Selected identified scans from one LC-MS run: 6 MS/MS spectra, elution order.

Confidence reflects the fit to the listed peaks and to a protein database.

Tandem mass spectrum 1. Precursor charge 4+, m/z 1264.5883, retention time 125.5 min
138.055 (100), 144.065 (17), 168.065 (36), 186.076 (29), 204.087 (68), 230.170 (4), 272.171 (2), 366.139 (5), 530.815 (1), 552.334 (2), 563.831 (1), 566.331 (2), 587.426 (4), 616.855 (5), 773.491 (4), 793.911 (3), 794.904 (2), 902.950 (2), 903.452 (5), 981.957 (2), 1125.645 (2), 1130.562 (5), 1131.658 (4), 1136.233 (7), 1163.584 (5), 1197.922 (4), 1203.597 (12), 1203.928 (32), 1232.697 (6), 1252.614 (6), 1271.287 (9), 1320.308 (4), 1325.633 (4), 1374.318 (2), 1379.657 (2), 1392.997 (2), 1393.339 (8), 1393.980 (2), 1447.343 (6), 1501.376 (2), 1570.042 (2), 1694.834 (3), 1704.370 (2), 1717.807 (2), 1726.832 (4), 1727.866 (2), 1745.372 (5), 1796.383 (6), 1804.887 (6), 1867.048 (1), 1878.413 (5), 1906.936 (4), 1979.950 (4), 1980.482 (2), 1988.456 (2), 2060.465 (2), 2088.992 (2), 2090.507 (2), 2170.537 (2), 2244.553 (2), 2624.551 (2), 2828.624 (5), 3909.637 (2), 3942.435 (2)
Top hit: [TMT6plex]-K[TMT6plex]GETWATPNC[Carbamidomethyl]SEATC[Carbamidomethyl]EGNNVISLRPR carrying about 1648 Da of N-glycan of unsettled composition, taking the precursor as the M+2 isotope peak
Confidence: 90%
Fragment assignments:
| m/z | ion |
|---|---|
| 138.06 | ox HexNAc fragment |
| 144.07 | ox HexNAc fragment |
| 168.07 | ox HexNAc-2H2O |
| 186.08 | ox HexNAc-H2O |
| 204.09 | ox HexNAc |
| 230.17 | intact tag |
| 272.17 | y2 |
| 366.14 | ox HexHexNAc |
| 530.82 | b5(2+) |
| 566.33 | b6(2+) |
| 587.43 | b1 |
| 616.86 | b7(2+) |
| 773.49 | b3 |
| 793.91 | y14(2+) |
| 902.95 | Y1(4+) |
| 981.96 | y17(2+) |
| 1125.65 | y10 |
| 1131.66 | b6 |
| 1203.60 | Y1(3+) |
| 1203.93 | Y1(3+) 13C |
| 1232.70 | b7 |
| 1271.29 | Y2(3+) |
| 1804.89 | Y1(2+) |

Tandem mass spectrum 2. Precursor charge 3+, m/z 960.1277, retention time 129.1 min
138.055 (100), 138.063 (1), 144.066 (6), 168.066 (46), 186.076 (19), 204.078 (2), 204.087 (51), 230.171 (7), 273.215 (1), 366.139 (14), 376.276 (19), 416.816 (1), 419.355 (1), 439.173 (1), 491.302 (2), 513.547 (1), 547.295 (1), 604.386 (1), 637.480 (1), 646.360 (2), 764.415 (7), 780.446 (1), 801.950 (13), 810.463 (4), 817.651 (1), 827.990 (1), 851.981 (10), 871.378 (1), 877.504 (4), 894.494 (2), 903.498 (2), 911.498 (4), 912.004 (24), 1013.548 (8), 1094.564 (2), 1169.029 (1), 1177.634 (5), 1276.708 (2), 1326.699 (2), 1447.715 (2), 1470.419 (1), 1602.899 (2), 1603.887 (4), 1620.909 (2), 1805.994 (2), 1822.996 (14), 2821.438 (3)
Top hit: [TMT6plex]-N[Glycan:HexNAc3Hex4]VTAQIC[Carbamidomethyl]IDK[TMT6plex] selected as M+1
Confidence: 90%
Fragment assignments:
| m/z | ion |
|---|---|
| 138.06 | ox HexNAc fragment |
| 144.07 | ox HexNAc fragment |
| 168.07 | ox HexNAc-2H2O |
| 186.08 | ox HexNAc-H2O |
| 204.09 | ox HexNAc |
| 230.17 | intact tag |
| 366.14 | ox HexHexNAc |
| 376.28 | y1 |
| 491.30 | y2 |
| 604.39 | y3 |
| 764.42 | y4 |
| 810.46 | Y0(2+) |
| 877.50 | y5 |
| 912.00 | Y1(2+) |
| 1013.55 | Y2(2+) |
| 1094.56 | Y3(2+) |
| 1177.63 | y8 |
| 1276.71 | y9 |
| 1823.00 | Y1 |

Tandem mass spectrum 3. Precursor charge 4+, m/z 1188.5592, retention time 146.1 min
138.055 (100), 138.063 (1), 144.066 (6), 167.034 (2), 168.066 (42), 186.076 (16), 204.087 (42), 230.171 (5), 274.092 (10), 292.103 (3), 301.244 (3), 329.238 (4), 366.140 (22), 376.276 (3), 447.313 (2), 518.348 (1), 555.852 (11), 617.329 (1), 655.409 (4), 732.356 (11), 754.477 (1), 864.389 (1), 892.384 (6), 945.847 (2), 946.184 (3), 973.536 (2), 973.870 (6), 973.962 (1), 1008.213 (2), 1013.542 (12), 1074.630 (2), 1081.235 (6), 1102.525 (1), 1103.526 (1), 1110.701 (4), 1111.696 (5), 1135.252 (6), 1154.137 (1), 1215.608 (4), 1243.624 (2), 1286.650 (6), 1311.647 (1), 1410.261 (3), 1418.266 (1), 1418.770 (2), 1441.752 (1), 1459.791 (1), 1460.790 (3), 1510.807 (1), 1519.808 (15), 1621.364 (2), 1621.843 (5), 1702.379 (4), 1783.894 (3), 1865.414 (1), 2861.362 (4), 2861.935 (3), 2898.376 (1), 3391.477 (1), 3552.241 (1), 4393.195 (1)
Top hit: [TMT6plex]-VC[Carbamidomethyl]QDC[Carbamidomethyl]PLLAPLN[Glycan:HexNAc4Hex5NeuAc1]DTRVVHAAK[TMT6plex] selected as M+2
Confidence: 90%
Fragment assignments:
| m/z | ion |
|---|---|
| 138.06 | ox HexNAc fragment |
| 144.07 | ox HexNAc fragment |
| 168.07 | ox HexNAc-2H2O |
| 186.08 | ox HexNAc-H2O |
| 204.09 | ox HexNAc |
| 230.17 | intact tag |
| 274.09 | ox NeuAc-H2O |
| 292.10 | ox NeuAc |
| 301.24 | a1 |
| 329.24 | b1 |
| 366.14 | ox HexHexNAc |
| 376.28 | y1 |
| 447.31 | y2 |
| 518.35 | y3 |
| 555.85 | y8(2+) |
| 617.33 | b3 |
| 655.41 | y4 |
| 732.36 | b4 |
| 754.48 | y5 |
| 864.39 | a5 |
| 892.38 | b5 |
| 945.85 | Y0(3+) |
| 946.18 | Y0(3+) 13C |
| 1013.54 | Y1(3+) |
| 1081.24 | Y2(3+) |
| 1102.53 | b7 |
| 1103.53 | b7 13C |
| 1110.70 | y8 |
| 1111.70 | y8 13C |
| 1135.25 | Y3(3+) |
| 1215.61 | b8 |
| 1286.65 | b9 |
| 1418.27 | Y0(2+) |
| 1418.77 | Y0(2+) 13C |
| 1519.81 | Y1(2+) |
| 1621.36 | Y2(2+) |
| 1702.38 | Y3(2+) |

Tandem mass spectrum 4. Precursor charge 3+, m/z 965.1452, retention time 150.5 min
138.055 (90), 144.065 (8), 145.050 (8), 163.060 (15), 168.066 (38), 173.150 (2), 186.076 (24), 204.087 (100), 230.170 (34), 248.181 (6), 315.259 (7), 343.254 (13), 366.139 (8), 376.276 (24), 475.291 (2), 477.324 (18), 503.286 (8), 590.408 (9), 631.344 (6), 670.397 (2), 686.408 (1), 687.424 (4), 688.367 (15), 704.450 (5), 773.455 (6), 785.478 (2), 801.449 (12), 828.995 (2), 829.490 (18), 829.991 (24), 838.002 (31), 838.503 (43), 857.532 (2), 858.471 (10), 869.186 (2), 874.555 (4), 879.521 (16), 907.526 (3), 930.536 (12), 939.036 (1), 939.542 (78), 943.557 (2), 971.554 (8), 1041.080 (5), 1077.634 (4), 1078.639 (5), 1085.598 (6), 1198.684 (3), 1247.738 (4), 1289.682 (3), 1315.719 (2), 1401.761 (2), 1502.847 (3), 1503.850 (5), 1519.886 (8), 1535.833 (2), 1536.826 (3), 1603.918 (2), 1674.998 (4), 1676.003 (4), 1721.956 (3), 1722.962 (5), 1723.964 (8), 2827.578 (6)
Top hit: [TMT6plex]-LC[Carbamidomethyl]QGLGLN[Glycan:HexNAc2Hex5]LTK[TMT6plex] selected as M+2
Confidence: 90%
Fragment assignments:
| m/z | ion |
|---|---|
| 138.06 | ox HexNAc fragment |
| 144.07 | ox HexNAc fragment |
| 168.07 | ox HexNAc-2H2O |
| 186.08 | ox HexNAc-H2O |
| 204.09 | ox HexNAc |
| 230.17 | intact tag |
| 315.26 | a1 |
| 343.25 | b1 |
| 366.14 | ox HexHexNAc |
| 376.28 | y1 |
| 475.29 | a2 |
| 477.32 | y2 |
| 503.29 | b2 |
| 590.41 | y3 |
| 631.34 | b3 |
| 687.42 | y4-NH3 |
| 688.37 | b4 |
| 704.45 | y4 |
| 773.46 | a5 |
| 801.45 | b5 |
| 838.00 | Y0(2+) |
| 838.50 | Y0(2+) 13C |
| 857.53 | y6-NH3 |
| 858.47 | b6 |
| 874.56 | y6 |
| 939.54 | Y1(2+) |
| 943.56 | a7 |
| 971.55 | b7 |
| 1041.08 | Y2(2+) |
| 1085.60 | b8 |
| 1198.68 | b9 |
| 1315.72 | y10-NH3 |
| 1675.00 | Y0 |
| 1676.00 | Y0 13C |

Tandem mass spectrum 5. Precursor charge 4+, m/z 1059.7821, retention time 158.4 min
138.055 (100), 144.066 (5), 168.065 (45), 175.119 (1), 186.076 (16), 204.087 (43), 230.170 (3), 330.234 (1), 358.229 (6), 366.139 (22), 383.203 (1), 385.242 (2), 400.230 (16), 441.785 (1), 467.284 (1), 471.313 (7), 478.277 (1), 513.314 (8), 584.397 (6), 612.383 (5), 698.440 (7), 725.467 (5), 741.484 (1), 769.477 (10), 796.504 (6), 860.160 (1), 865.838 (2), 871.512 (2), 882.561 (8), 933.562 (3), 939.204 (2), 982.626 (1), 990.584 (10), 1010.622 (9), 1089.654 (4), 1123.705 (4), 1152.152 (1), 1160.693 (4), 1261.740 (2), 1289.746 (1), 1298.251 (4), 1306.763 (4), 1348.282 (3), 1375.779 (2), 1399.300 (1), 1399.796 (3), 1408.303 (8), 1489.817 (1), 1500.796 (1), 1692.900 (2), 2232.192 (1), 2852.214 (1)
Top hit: [TMT6plex]-QLINALQIN[Glycan:HexNAc4Hex5]NTAVGHALVLPAGR selected as M+1
Confidence: 90%
Fragment assignments:
| m/z | ion |
|---|---|
| 138.06 | ox HexNAc fragment |
| 144.07 | ox HexNAc fragment |
| 168.07 | ox HexNAc-2H2O |
| 175.12 | y1 |
| 186.08 | ox HexNAc-H2O |
| 204.09 | ox HexNAc |
| 230.17 | intact tag |
| 330.23 | a1 |
| 358.23 | b1 |
| 366.14 | ox HexHexNAc |
| 383.20 | y4-NH3 |
| 400.23 | y4 |
| 467.28 | y9(2+) |
| 471.31 | b2 |
| 513.31 | y5 |
| 584.40 | b3 |
| 612.38 | y6 |
| 698.44 | b4 |
| 725.47 | y7 |
| 741.48 | a5 |
| 769.48 | b5 |
| 796.50 | y8 |
| 871.51 | Y0(3+) |
| 882.56 | b6 |
| 933.56 | y9 |
| 939.20 | Y1(3+) |
| 982.63 | a7 |
| 990.58 | y10 |
| 1010.62 | b7 |
| 1089.65 | y11 |
| 1123.71 | b8 |
| 1160.69 | y12 |
| 1261.74 | y13 |
| 1306.76 | Y0(2+) |
| 1375.78 | y14 |
| 1408.30 | Y1(2+) |
| 1489.82 | y15 |

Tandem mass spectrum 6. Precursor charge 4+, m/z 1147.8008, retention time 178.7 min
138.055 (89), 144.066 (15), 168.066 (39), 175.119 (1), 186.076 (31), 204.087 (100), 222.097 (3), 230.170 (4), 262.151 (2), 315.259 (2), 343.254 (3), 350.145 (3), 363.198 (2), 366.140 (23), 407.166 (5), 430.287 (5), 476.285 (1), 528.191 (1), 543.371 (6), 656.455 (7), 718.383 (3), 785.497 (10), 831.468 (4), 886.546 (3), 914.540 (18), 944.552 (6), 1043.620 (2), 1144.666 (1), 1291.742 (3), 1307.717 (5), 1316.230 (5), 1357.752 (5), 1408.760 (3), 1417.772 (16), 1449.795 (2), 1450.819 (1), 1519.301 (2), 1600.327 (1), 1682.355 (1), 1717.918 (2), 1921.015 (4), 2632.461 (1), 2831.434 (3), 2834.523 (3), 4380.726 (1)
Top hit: [TMT6plex]-LSLLEEPGNGTFTVILNQLTSR plus an N-glycan near 1956 Da; its composition is open, taking the precursor as the M+1 isotope peak
Confidence: 90%
Fragment assignments:
| m/z | ion |
|---|---|
| 138.06 | ox HexNAc fragment |
| 144.07 | ox HexNAc fragment |
| 168.07 | ox HexNAc-2H2O |
| 175.12 | y1 |
| 186.08 | ox HexNAc-H2O |
| 204.09 | ox HexNAc |
| 230.17 | intact tag |
| 262.15 | y2 |
| 315.26 | a1 |
| 343.25 | b1 |
| 363.20 | y3 |
| 366.14 | ox HexHexNAc |
| 430.29 | b2 |
| 476.29 | y4 |
| 528.19 | ox Hex2HexNAc |
| 543.37 | b3 |
| 656.46 | b4 |
| 718.38 | y6 |
| 785.50 | b5 |
| 831.47 | y7 |
| 886.55 | a6 |
| 914.54 | b6 |
| 944.55 | y8 |
| 1043.62 | y9 |
| 1144.67 | y10 |
| 1291.74 | y11 |
| 1316.23 | Y0(2+) |
| 1417.77 | Y1(2+) |
| 1449.80 | y13 |
| 1519.30 | Y2(2+) |
| 1600.33 | Y3(2+) |
| 1717.92 | y16 |
| 2834.52 | Y1 |

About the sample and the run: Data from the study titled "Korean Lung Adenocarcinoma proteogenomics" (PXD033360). organism=Homo sapiens. Protein cleavage by trypsin. Precursors were fragmented using HCD; instrument: Q Exactive.